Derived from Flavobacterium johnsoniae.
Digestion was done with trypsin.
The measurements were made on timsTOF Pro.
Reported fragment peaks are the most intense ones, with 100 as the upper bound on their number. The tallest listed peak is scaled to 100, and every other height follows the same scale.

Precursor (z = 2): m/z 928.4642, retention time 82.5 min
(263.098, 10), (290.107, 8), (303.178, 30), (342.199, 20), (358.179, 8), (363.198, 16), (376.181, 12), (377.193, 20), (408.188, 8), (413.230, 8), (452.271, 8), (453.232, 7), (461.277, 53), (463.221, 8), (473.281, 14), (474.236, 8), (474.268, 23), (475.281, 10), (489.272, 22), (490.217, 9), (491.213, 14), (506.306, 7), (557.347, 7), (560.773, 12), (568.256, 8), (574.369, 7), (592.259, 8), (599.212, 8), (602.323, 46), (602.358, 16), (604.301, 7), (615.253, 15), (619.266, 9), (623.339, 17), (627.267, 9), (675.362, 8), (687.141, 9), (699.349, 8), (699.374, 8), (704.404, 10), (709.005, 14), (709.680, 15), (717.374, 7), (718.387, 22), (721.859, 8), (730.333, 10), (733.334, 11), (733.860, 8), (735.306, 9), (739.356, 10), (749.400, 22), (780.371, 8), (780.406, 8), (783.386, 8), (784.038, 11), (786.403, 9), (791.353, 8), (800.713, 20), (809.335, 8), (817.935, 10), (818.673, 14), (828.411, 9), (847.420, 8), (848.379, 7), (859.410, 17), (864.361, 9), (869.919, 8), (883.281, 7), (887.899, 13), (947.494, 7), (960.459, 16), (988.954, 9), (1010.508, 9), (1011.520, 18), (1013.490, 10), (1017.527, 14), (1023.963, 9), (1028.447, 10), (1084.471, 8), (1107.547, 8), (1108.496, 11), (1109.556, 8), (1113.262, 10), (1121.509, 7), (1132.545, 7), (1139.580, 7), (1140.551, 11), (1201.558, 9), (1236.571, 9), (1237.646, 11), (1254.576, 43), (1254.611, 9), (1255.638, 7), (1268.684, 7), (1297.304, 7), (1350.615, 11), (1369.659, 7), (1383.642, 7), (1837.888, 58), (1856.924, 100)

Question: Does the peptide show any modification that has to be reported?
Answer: None.

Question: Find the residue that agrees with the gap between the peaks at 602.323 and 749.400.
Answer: The separation is 147.077, consistent with phenylalanine (F) at residue mass 147.068.

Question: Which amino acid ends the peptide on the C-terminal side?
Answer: Arginine [R].

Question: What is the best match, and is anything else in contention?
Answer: LIDFLDENFFEAVQR
Estimated confidence: 99%
Next best: -

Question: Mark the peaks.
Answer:
* 303.178 = y2
* 473.281 = y4
* 602.323 = y5
* 749.400 = y6
* 1010.508 = y8
* 1254.576 = y10
* 342.199 = b3
* 489.272 = b4
* 602.358 = b5
* 717.374 = b6
* 960.459 = b8
* 1107.547 = b9
* 1254.611 = b10
* 1383.642 = b11
* 619.266 = y10-NH3++
* 1350.615 = y11-NH3
* 699.374 = b6-H2O
* 828.411 = b7-H2O
* 1236.571 = b10-H2O
* 461.277 = a4
* 491.213 = DFLD internal

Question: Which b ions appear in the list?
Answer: b3, b4, b5, b6, b8, b9, b10 and b11.